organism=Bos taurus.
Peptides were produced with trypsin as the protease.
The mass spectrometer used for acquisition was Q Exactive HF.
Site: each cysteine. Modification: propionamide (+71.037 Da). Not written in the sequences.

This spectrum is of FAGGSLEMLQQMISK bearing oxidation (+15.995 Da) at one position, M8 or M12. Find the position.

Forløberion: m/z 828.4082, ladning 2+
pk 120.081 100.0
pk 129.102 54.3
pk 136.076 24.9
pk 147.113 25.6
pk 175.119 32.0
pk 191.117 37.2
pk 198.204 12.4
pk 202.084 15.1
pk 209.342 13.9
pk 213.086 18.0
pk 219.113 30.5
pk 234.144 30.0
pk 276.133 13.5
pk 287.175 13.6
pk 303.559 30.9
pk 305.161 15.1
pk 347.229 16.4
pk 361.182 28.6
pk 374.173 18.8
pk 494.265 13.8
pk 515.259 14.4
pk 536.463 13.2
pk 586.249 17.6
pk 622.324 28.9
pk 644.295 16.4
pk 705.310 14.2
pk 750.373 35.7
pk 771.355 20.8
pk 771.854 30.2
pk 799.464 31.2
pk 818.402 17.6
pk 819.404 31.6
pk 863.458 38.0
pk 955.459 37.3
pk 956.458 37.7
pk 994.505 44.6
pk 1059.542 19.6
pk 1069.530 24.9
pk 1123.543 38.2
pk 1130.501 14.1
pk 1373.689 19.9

y5 at 622.324, y6 at 750.373 and y7 at 863.458 can be explained by M12 but not by M8. The modification is assigned to M12: FAGGSLEMLQQM[Oxidation]ISK.

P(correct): 0.99
Fragment matches: immonium F 120.081 | y1-H2O 129.102 | y8 994.505 | y9 1123.543 | y7 863.458 | a2 191.117 | y6 750.373 | precursor-H2O 2+ 819.404 | y7-CH4SO 799.464 | b2 219.113 | y2 234.144 | y5 622.324 | y1 147.113 | y9-CH4SO 1059.542 | internal LEM 374.173 | y3 347.229 | b7-H2O 644.295 | internal GGS 202.084 | b6-H2O 515.259 | y4 494.265 | b3 276.133